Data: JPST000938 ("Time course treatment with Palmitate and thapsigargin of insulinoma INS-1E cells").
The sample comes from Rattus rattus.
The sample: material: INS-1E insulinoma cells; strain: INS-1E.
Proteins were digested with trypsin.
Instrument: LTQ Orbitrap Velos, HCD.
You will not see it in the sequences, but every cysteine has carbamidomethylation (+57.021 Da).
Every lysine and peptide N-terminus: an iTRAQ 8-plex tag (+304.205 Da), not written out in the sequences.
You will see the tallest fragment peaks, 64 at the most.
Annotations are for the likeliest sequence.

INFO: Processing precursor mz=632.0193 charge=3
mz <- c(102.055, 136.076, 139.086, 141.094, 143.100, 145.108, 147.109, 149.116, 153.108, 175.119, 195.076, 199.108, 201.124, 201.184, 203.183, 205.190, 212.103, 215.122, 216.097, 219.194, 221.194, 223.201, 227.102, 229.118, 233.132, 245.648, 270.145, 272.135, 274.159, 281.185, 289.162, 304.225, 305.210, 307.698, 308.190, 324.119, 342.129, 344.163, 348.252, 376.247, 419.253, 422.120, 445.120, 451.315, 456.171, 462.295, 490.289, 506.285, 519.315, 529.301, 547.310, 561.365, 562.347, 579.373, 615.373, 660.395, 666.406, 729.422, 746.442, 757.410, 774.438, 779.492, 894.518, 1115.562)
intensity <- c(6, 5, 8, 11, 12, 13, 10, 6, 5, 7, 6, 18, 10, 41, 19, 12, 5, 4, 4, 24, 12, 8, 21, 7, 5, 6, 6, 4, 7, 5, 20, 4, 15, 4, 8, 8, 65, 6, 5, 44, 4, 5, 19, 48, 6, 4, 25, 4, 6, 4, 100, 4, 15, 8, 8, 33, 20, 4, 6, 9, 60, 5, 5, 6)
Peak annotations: 451.315: y1; 579.373: y2; 666.406: y3; 779.492: y4; 894.518: y5; 376.247: b1; 490.289: b2; 547.310: b3; 660.395: b4; 774.438: b5; 1115.562: b8; 561.365: y2-H2O; 562.347: y2-NH3; 529.301: b3-H2O; 757.410: b5-NH3; 348.252: a1; 462.295: a2; 519.315: a3; 746.442: a5; 199.108: int(PE-CO); 201.124: int(LS); 212.103: int(NP); 216.097: int(SQ); 227.102: int(PE); 229.118: int(DL); 324.119: int(PED-H2O); 342.129: int(PED); 456.171: int(NPED); 102.055: E immonium; 305.210: cleaved tag
Ranking:
#1 ANGINPEDLSQK	near certain, 99%
Elemental formula: C67[13C]14H136N22[15N]2O27
Bond coverage: 10 of 11
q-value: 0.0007
Residues whose order the peaks leave open: P6-E7